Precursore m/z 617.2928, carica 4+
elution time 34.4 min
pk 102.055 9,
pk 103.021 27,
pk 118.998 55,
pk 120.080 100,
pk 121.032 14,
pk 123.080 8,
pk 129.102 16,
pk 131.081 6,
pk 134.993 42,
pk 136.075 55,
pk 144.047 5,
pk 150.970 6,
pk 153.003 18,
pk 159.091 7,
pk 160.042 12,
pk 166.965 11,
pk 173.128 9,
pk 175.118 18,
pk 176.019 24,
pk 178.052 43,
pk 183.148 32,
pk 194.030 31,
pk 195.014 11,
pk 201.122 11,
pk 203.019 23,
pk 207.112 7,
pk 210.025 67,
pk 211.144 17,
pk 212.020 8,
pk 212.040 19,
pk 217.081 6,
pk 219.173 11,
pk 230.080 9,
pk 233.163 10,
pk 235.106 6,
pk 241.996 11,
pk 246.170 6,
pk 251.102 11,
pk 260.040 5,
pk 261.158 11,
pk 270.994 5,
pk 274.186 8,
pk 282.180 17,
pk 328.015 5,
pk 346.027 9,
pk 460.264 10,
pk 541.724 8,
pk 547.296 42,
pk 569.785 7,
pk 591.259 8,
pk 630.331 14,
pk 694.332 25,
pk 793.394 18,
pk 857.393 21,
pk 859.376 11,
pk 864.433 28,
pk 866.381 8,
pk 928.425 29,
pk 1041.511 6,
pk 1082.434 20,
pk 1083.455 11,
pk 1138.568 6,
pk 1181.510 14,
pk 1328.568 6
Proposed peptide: LSC[+57.0215]KDFDSEVFPIAYM[+15.9949]SWVR
Est. probability: 99%
Modified residues: carbamidomethylation on C3 and oxidation on M16 | Molecular formula: C112H164N26O33S2 | Theoretical neutral mass: 2465.1396 Da | Bond coverage: 12 of 19 | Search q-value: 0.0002 | Precursor neutral mass: 2465.142 Da | Order not fixed by the main ion series: L1-S2, C3-E9
Explained peaks: 175.12 y1 +R; 274.19 y2 +V; 460.26 y3 +W; 547.30 y4 +S; 694.33 y5 +M[+15.9949]; 857.39 y6 +Y; 928.43 y7 +A; 1041.51 y8 +I; 1138.57 y9 +P; 569.79 y9^2+; 201.12 b2 +LS; 1082.43 b9; 541.72 b9^2+; 1181.51 b10 +V; 591.26 b10^2+; 1328.57 b11 +F; 630.33 y5-CH4SO; 793.39 y6-CH4SO; 864.43 y7-CH4SO; 173.13 a2; 282.18 PIA internal; 102.06 immonium E; 120.08 immonium F; 136.08 immonium Y; 159.09 immonium W

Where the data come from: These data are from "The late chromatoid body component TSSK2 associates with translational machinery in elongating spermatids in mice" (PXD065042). The sample analysed here came from Mus musculus. Peptides were produced with trypsin as the protease. Spectra were recorded on Q Exactive HF using HCD fragmentation.